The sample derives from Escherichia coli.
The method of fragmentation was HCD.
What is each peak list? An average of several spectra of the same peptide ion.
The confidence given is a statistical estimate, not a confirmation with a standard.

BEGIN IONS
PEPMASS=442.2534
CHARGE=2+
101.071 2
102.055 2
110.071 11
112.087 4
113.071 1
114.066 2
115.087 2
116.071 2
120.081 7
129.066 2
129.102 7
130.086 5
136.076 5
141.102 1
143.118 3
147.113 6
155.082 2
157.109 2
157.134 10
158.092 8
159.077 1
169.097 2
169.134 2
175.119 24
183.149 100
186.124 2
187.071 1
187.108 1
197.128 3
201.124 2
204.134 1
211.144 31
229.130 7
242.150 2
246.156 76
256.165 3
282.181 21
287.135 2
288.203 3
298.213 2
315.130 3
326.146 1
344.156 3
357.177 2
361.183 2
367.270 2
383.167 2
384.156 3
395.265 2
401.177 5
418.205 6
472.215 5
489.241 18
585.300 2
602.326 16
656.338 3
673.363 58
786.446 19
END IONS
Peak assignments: 101.071 (int. AG-CO) | 112.087 (Imm-R-NH3) | 129.066 (int. AG) | 157.109 (y1-H2O) | 158.092 (y1-NH3) | 159.077 (int. DA-CO) | 175.119 (y1) | 183.149 (a2) | 187.071 (int. DA) | 211.144 (b2) | 229.130 (y2-NH3) | 242.150 (int. LAG) | 246.156 (y2) | 256.165 (int. ALA) | 282.181 (b3) | 298.213 (int. IAL) | 315.130 (int. AGDA) | 344.156 (y3-NH3) | 357.177 (int. LAGD) | 361.183 (y3) | 367.270 (a4) | 395.265 (b4) | 401.177 (y4-NH3) | 418.205 (y4) | 472.215 (y5-NH3) | 489.241 (y5) | 585.300 (y6-NH3) | 602.326 (y6) | 656.338 (y7-NH3) | 673.363 (y7) | 786.446 (y8)
Proposed sequence: PIALAGDAR [99%]
Formula: C38H66N12O12 | Calculated monoisotopic mass: 882.4923 Da | Share of listed intensity explained: 83% | Order taken from the database: none